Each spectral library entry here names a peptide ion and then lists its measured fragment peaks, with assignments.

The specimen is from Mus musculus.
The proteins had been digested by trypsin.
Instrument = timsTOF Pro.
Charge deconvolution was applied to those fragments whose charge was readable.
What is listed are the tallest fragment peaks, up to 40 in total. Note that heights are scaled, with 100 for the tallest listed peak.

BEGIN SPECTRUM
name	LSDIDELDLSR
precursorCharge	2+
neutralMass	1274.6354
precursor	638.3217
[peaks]
mz 201.121 intensity 15 [b2]
mz 203.064 intensity 12 [internal-SD]
mz 303.158 intensity 13
mz 316.148 intensity 17 [b3]
mz 319.139 intensity 11
mz 353.106 intensity 10
mz 357.149 intensity 14
mz 424.221 intensity 12
mz 444.241 intensity 15
mz 482.261 intensity 10
mz 528.289 intensity 10
mz 538.267 intensity 9 [y9^2]
mz 541.347 intensity 10
mz 554.259 intensity 10
mz 555.304 intensity 12
mz 559.760 intensity 11
mz 587.269 intensity 12
mz 598.266 intensity 15
mz 603.277 intensity 17
mz 603.341 intensity 47 [y5]
mz 604.144 intensity 11
mz 607.796 intensity 13
mz 620.796 intensity 10
mz 622.786 intensity 10
mz 651.247 intensity 9
mz 673.312 intensity 16 [b6]
mz 714.367 intensity 9 [y6-H2O]
mz 732.396 intensity 35 [y6]
mz 735.354 intensity 9
mz 743.375 intensity 10
mz 780.360 intensity 9
mz 799.317 intensity 9
mz 829.403 intensity 9 [y7-H2O]
mz 847.416 intensity 100 [y7]
mz 902.522 intensity 9
mz 960.492 intensity 36 [y8]
mz 1075.517 intensity 28 [y9]
mz 1162.560 intensity 54 [y10]
mz 1216.595 intensity 19
mz 1275.645 intensity 46 [precursor]
END SPECTRUM
Match confidence: very strong, 99%

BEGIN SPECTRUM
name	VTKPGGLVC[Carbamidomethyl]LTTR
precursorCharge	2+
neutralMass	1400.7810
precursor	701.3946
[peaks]
mz 199.079 intensity 3
mz 298.182 intensity 3
mz 329.220 intensity 7 [b3]
mz 337.181 intensity 4
mz 428.245 intensity 4
mz 437.173 intensity 2
mz 487.244 intensity 2
mz 508.279 intensity 2
mz 523.322 intensity 6
mz 552.291 intensity 7
mz 584.280 intensity 4
mz 601.710 intensity 2
mz 619.336 intensity 3
mz 651.866 intensity 3 [y12^2]
mz 684.823 intensity 3
mz 692.848 intensity 5
mz 703.333 intensity 10
mz 713.352 intensity 2
mz 747.361 intensity 17
mz 749.385 intensity 5 [y6]
mz 752.459 intensity 3 [b8]
mz 832.449 intensity 3
mz 847.426 intensity 4
mz 862.388 intensity 19
mz 863.478 intensity 2
mz 919.504 intensity 2 [y8]
mz 975.470 intensity 24
mz 976.520 intensity 11 [y9]
mz 978.518 intensity 3
mz 1017.536 intensity 3
mz 1055.562 intensity 3 [y10-H2O]
mz 1073.577 intensity 100 [y10]
mz 1080.659 intensity 7
mz 1201.664 intensity 44 [y11]
mz 1218.596 intensity 13
mz 1301.667 intensity 4
mz 1333.680 intensity 3
mz 1383.790 intensity 2
mz 1401.775 intensity 56
mz 1402.721 intensity 76
END SPECTRUM
Match confidence: very strong, 99%

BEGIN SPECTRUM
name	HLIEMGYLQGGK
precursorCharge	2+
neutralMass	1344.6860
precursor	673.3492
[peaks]
mz 223.150 intensity 2
mz 251.149 intensity 19 [b2]
mz 261.156 intensity 4 [y3]
mz 346.218 intensity 9 [b3-H2O]
mz 364.230 intensity 10 [b3]
mz 372.174 intensity 5
mz 373.199 intensity 3
mz 389.210 intensity 11 [y4]
mz 475.253 intensity 2
mz 493.270 intensity 3 [b4]
mz 494.283 intensity 5
mz 502.295 intensity 14 [y5]
mz 564.206 intensity 2
mz 592.180 intensity 2
mz 593.263 intensity 3
mz 633.288 intensity 3
mz 642.724 intensity 2
mz 652.233 intensity 2
mz 664.346 intensity 5 [precursor-H2O^2]
mz 665.359 intensity 5 [y6]
mz 679.347 intensity 4
mz 681.338 intensity 12 [b6]
mz 707.338 intensity 3
mz 722.382 intensity 24 [y7]
mz 816.401 intensity 12 [a7]
mz 844.402 intensity 19 [b7]
mz 853.423 intensity 6 [y8]
mz 854.440 intensity 4
mz 855.419 intensity 7
mz 866.945 intensity 2
mz 930.489 intensity 4
mz 957.484 intensity 6 [b8]
mz 965.440 intensity 5 [y9-NH3]
mz 982.466 intensity 26 [y9]
mz 1060.555 intensity 4
mz 1095.552 intensity 51 [y10]
mz 1208.639 intensity 4 [y11]
mz 1243.659 intensity 2
mz 1345.690 intensity 100 [precursor]
mz 1346.607 intensity 8
END SPECTRUM
Match confidence: very strong, 99%

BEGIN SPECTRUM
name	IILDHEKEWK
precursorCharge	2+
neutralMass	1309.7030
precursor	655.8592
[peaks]
mz 199.109 intensity 38
mz 227.175 intensity 30 [b2]
mz 235.123 intensity 31
mz 244.161 intensity 32
mz 271.164 intensity 32
mz 348.168 intensity 27
mz 387.183 intensity 20 [internal-EKE]
mz 432.227 intensity 28
mz 462.229 intensity 24 [y3]
mz 495.227 intensity 44
mz 506.239 intensity 48
mz 507.228 intensity 18
mz 524.220 intensity 28
mz 535.257 intensity 36
mz 555.242 intensity 21
mz 568.799 intensity 50
mz 573.256 intensity 19
mz 578.293 intensity 33
mz 580.313 intensity 20
mz 590.323 intensity 100 [y4]
mz 599.318 intensity 17 [y9^2]
mz 607.318 intensity 23
mz 624.792 intensity 26
mz 667.335 intensity 19
mz 699.329 intensity 22
mz 710.320 intensity 22
mz 719.383 intensity 25 [y5]
mz 721.376 intensity 43 [b6]
mz 734.348 intensity 21
mz 737.410 intensity 22
mz 747.375 intensity 26
mz 752.366 intensity 27
mz 807.345 intensity 18
mz 847.445 intensity 23
mz 923.475 intensity 19
mz 940.435 intensity 25
mz 942.471 intensity 26
mz 978.514 intensity 19 [b8]
mz 1023.513 intensity 22
mz 1085.534 intensity 62
END SPECTRUM
Match confidence: very strong, 99%